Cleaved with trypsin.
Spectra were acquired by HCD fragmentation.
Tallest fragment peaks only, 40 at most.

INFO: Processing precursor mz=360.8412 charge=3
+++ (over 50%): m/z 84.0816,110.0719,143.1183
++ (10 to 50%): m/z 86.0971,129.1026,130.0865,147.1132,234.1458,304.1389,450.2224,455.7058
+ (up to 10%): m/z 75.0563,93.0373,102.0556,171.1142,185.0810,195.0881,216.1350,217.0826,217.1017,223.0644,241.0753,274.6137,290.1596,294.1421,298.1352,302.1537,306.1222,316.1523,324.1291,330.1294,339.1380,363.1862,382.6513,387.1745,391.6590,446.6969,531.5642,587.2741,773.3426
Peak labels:
- y1 +K, 147.1132
- y2 +S, 234.1458
- y3 +E, 363.1862
- y4 +S, 450.2224
- y5 +H, 587.2741
- y5++, 294.1421
- y7 +GE, 773.3426
- y7++, 387.1745
- y8++ +H, 455.7058
- y8+++, 304.1389
- b2 +GI, 171.1142
- b6++, 316.1523
- y1-H2O, 129.1026
- y1-NH3, 130.0865
- y2-H2O, 216.1350
- y4-NH3++, 217.1017
- y8-H2O++, 446.6969
- b3-H2O, 290.1596
- a2, 143.1183
- int(HG), 195.0881
- int(SE), 217.0826
- int(HGE-H2O), 306.1222
- int(HGE), 324.1291
- imm K-NH3, 84.0816
- imm L/I, 86.0971
- imm E, 102.0556
- imm H, 110.0719
Proposed sequence: GIHGEHSESK
Probability: 0.99
PTMs: none; Chemical formula: C44H69N15O17; Calculated monoisotopic mass: 1079.4996 Da; Precursor error: +2.0 ppm; Matched intensity: 86%; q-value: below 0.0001; Neutral mass: 1079.502 Da; Order taken from the database: G1-I2, G4-E5